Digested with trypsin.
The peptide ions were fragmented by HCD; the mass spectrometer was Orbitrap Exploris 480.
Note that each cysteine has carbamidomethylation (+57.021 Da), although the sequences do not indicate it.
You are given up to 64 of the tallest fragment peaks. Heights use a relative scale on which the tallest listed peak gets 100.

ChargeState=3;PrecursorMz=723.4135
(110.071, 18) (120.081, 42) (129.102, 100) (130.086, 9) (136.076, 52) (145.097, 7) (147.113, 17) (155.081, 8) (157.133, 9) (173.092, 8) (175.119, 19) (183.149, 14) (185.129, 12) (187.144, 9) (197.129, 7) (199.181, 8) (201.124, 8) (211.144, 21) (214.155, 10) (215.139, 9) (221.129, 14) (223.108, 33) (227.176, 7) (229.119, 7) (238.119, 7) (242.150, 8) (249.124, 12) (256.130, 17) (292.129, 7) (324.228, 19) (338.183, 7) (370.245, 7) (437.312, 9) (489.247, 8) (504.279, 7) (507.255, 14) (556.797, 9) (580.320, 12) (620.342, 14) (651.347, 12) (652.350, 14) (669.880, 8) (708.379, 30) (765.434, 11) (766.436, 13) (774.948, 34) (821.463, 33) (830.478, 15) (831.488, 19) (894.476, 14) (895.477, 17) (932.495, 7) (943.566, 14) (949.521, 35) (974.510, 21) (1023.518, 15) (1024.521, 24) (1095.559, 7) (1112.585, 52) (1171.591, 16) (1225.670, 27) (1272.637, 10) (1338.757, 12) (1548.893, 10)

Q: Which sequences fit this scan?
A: SYKQLPLLLYQIQNKYR, probability 99%

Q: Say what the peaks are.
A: 136.076 immonium Y, 175.119 y1+, 183.149 int(LP-CO), 199.181 int(LL-CO), 211.144 int(LP), 214.155 int(QL-CO), 223.108 a2+, 227.176 int(LL), 242.150 int(QL), 292.129 int(YQ), 324.228 int(LPL), 338.183 y2+, 370.245 int(KQL), 437.312 int(LPLL), 489.247 b4-H2O+, 507.255 b4+, 556.797 y8++, 580.320 y4+, 620.342 b5+, 669.880 y10++, 708.379 y5+, 766.436 y12-NH3++, 774.948 y12++, 821.463 y6+, 830.478 b7+, 831.488 y13++, 932.495 y7-NH3+, 943.566 b8+, 949.521 y7+, 1095.559 y8-NH3+, 1112.585 y8+, 1225.670 y9+, 1338.757 y10+, 1548.893 y12+

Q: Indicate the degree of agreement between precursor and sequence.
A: Theoretical m/z 723.4124; mass error +1.5 ppm.